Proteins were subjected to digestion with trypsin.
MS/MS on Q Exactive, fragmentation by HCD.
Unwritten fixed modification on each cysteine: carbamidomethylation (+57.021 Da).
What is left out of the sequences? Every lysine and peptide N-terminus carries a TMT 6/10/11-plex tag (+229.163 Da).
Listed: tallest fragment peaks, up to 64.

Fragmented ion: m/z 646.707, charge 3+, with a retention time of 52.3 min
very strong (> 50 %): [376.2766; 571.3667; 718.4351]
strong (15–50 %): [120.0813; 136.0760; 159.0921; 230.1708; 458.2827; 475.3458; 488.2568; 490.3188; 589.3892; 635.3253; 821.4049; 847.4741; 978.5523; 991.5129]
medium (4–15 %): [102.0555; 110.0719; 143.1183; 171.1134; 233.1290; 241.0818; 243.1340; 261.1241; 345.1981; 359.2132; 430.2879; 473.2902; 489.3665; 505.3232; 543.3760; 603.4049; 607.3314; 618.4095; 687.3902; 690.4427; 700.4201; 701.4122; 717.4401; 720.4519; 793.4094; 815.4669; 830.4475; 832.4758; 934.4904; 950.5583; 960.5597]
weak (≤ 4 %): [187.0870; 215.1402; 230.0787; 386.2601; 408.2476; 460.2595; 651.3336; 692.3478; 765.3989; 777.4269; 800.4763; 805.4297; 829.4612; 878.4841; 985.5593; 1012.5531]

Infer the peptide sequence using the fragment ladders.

Precursor m/z 646.707, charge 3+, neutral mass 1937.099 Da.

Here is the y series, read from the C-terminus and starting from water plus a proton (19.018):
y1 376.2766: +357.2588 = K(+229.16)
y2 475.3458: +99.0692 = V
y3 589.3892: +114.0434 = N
y5 847.4741: +258.0849 = a gap consistent with E + E
y6 960.5597: +113.0856 = L/I
Subtract the last y ion from the whole peptide (MH+): 977.55 = an unassigned stretch

From the N-terminus, the b series, with one proton (1.007) as its origin:
b1 345.1981: +344.1908 = D with the terminal +229.16
b2 458.2827: +113.0846 = L/I
b3 571.3667: +113.0840 = L/I
b4 718.4351: +147.0684 = F
b6 978.5523: +260.1172 = perhaps L/I + M(+15.99), or P + Y (order unknown)

Reading, N- to C-terminus: DLLF[260.1172]L[258.0849]NVK (unresolved stretches are given as masses). Any L could be I.

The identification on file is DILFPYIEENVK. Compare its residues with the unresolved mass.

PY weighs 260.116, for the gap of 260.1172.
EE weighs 258.085, for the gap of 258.0849.
Its calculated mass is 1937.092 Da, and the precursor gives 1937.099.

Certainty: 99%
Peak annotations: immonium E (102.0555), immonium F (120.0813), immonium Y (136.0760), int(IE-CO) (215.1402), cleaved tag (230.1708), int(PY-CO) (233.1290), int(IE) (243.1340), int(PY) (261.1241), b1+ (345.1981), y1+ (376.2766), a2+ (430.2879), b2+ (458.2827), y2+ (475.3458), a3+ (543.3760), b3+ (571.3667), y3+ (589.3892), a4+ (690.4427), b4-H2O+ (700.4201), b4+ (718.4351), y5-H2O+ (829.4612), y5-NH3+ (830.4475), y5+ (847.4741), a6+ (950.5583), y6+ (960.5597), b6+ (978.5523)
Apparently also in the isolation window: EEFWLGLDNLNK, 3+, precursor 646.03. Ions: b2+ (488.2568), y2+ (490.3188), y3+ (603.4049), b3+ (635.3253), b4+ (821.4049), y5+ (832.4758), b5+ (934.4904), b6+ (991.5129)